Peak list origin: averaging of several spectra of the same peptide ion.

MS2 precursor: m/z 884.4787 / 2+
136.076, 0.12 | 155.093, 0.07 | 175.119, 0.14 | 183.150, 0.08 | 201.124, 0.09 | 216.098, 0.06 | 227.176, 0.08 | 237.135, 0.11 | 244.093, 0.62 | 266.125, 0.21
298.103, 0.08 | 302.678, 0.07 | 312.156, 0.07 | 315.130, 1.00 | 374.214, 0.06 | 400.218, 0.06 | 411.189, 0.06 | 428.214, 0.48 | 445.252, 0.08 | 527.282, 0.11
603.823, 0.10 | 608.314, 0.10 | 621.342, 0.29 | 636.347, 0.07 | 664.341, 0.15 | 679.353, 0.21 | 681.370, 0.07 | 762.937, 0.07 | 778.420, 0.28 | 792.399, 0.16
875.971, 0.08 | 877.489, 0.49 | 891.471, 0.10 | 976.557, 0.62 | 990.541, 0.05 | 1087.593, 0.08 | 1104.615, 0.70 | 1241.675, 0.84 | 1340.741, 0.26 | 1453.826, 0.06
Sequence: NEALVHQVVVAYAAGAR (99%)
Modifications: none; Elemental formula: C78H126N24O23; Calculated monoisotopic mass: 1766.9428 Da; Cleavages seen: 13 of 16; From protein: Large ribosomal subunit protein uL4 (rplD, P60723); Protein positions: 24-40; Residues the ladder does not order: N1-E2, A14-A16
Assigned peaks: y(1) at 175.12 | y(4) at 374.21 | y(5) at 445.25 | y(6) at 608.31 | y(7) at 679.35 | y(8) at 778.42 | y(9) at 877.49 | y(10) at 976.56 | y(11) at 1104.62 | y(12) at 1241.68 | y(12)^2 at 621.34 | y(13) at 1340.74 | y(14) at 1453.83 | y(15)^2 at 762.94 | b(2) at 244.09 | b(3) at 315.13 | b(4) at 428.21 | b(5) at 527.28 | b(6) at 664.34 | b(7) at 792.40 | b(8) at 891.47 | b(9) at 990.54 | y(11)-NH3 at 1087.59 | b(3)-NH3 at 298.10 | b(4)-NH3 at 411.19 | a(2) at 216.10 | a(4) at 400.22 | a(6) at 636.35 | precursor-NH3^2 at 875.97 | int. VH at 237.14 | int. HQ at 266.13 | imm. Y at 136.08

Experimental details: The sample material stems from Escherichia coli. MS/MS fragmentation: HCD.